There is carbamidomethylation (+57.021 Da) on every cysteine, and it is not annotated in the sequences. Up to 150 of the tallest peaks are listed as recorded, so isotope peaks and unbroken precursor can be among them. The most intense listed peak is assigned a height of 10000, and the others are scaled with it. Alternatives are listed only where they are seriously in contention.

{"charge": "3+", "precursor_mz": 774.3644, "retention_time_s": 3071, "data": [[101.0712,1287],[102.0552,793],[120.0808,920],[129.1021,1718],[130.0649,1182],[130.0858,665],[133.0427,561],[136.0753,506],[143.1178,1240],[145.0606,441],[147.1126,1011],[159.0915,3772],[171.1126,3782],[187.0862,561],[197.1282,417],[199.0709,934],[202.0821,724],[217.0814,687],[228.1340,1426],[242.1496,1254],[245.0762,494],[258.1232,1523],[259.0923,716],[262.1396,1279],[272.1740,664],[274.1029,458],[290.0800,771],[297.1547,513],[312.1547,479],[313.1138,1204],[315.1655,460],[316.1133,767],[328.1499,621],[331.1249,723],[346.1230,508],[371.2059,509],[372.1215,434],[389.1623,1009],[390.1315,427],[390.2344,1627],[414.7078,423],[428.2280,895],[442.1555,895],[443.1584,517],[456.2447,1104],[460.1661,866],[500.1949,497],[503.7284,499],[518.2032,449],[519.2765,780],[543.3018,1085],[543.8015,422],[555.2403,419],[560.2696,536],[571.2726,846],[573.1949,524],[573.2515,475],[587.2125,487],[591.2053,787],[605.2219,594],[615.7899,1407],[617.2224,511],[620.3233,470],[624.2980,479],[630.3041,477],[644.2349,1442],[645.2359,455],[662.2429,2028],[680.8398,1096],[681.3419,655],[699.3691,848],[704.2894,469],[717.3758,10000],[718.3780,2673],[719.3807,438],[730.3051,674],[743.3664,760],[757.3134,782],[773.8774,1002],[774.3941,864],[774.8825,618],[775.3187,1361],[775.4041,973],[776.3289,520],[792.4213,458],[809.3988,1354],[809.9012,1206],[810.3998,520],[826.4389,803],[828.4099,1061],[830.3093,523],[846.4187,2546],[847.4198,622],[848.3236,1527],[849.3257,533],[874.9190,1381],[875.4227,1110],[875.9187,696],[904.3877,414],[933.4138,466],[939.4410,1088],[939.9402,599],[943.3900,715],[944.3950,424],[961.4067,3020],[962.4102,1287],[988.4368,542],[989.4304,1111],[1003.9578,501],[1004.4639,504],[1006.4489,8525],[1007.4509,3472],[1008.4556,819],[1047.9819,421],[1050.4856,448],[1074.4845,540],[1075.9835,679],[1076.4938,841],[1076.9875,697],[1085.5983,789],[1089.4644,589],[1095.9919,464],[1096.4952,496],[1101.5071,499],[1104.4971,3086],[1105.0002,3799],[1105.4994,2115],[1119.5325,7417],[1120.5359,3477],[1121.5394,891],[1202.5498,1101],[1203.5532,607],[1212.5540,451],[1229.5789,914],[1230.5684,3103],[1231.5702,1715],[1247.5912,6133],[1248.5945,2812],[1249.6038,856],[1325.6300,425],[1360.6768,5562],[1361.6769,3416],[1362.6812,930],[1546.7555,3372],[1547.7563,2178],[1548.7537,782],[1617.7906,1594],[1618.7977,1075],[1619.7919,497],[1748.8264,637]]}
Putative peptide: IGGSEEMAWLQICEPTEKDK
Match probability: 99%
Other contenders: nothing close
Mods: only the fixed ones | Monoisotopic mass: 2320.0715 Da | Matched intensity: 82% | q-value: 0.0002 | Species: Homo sapiens | Order not fixed by the main ion series: none
What each peak is: 717.3758: y6; 1006.4489: y8; 1119.5325: y9; 1247.5912: y10; 1360.6768: y11; 1105.0002: y19(2+) iso1; 171.1126: b2; 159.0915: immonium W; 1120.5359: y9 iso1; 1007.4509: y8 iso1; 1361.6769: y11 iso1; 1546.7555: y12; 1230.5684: y10-17; 1104.4971: y19(2+); 961.4067: b9; 1248.5945: y10 iso1; 718.3780: y6 iso1; 846.4187: y7; 1547.7563: y12 iso1; 1105.4994: y19(2+) iso2; 129.1021: y1-18; 1231.5702: y10-17 iso1; 390.2344: y3; 1617.7906: y13; 258.1232: internal AW; 228.1340: b3; 615.7899: y10-17(2+); 874.9190: y14(2+); 809.3988: y13(2+); 101.0712: immonium Q; 962.4102: b9 iso1; 262.1396: y2; 242.1496: internal LQ; 143.1178: a2; 809.9012: y13(2+) iso1; 989.4304: y8-17; 875.4227: y14(2+) iso1; 456.2447: internal PTEK; 1202.5498: b11; 680.8398: y11(2+); 939.4410: y15(2+); 1618.7977: y13 iso1; 828.4099: y7-18; 147.1126: y1; 389.1623: internal MAW; 199.0709: internal SE-18; 1362.6812: y11 iso2; 1229.5789: y10-18; 428.2280: internal WLQ; 1121.5394: y9 iso2; 1249.6038: y10 iso2; 699.3691: y6-18; 571.2726: internal PTEKD; 1076.4938: y18(2+) iso1; 1008.4556: y8 iso2; 102.0552: immonium E; 757.3134: b8-18; 1548.7537: y12 iso2; 519.2765: y4; 290.0800: internal CE; 202.0821: internal GGS; 331.1249: internal GGSE; 259.0923: internal EE; 943.3900: b9-18; 1076.9875: y18(2+) iso2; 875.9187: y14(2+) iso2; 217.0814: internal SE; 1075.9835: y18(2+); 130.0858: y1-17; 681.3419: y11(2+) iso1; 1748.8264: y14; 847.4198: y7 iso1; 328.1499: internal EPT; 1203.5532: b11 iso1; 939.9402: y15(2+) iso1; 133.0427: immonium C(cam); 988.4368: y8-18; 1074.4845: b10; 560.2696: y9(2+); 810.3998: y13(2+) iso2; 297.1547: b4-18; 371.2059: internal AWL; 346.1230: internal SEE; 1004.4639: y16(2+) iso1; 1003.9578: y16(2+); 503.7284: y8(2+); 1619.7919: y13 iso2; 624.2980: y10(2+); 573.2515: b6; 620.3233: y5; 704.2894: b7; 933.4138: a9; 315.1655: b4; 274.1029: internal GSE; 518.2032: internal EMAW; 145.0606: internal GS; 719.3807: y6 iso2; 372.1215: internal EEM-18; 390.1315: internal EEM; 944.3950: b9-18 iso1; 414.7078: y7-18(2+); 555.2403: b6-18

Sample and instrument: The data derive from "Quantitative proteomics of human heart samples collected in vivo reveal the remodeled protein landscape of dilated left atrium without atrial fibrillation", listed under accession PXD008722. In terms of species, the sample is from Homo sapiens. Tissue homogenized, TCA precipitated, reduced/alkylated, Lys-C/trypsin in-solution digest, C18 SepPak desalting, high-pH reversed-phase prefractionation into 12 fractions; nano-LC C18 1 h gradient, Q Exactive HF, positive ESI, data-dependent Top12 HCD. Sample details: material: right atrium biopsy; clinical group: mitral valve regurgitation; fraction: 1. Proteins were digested with trypsin. Fragmentation: HCD.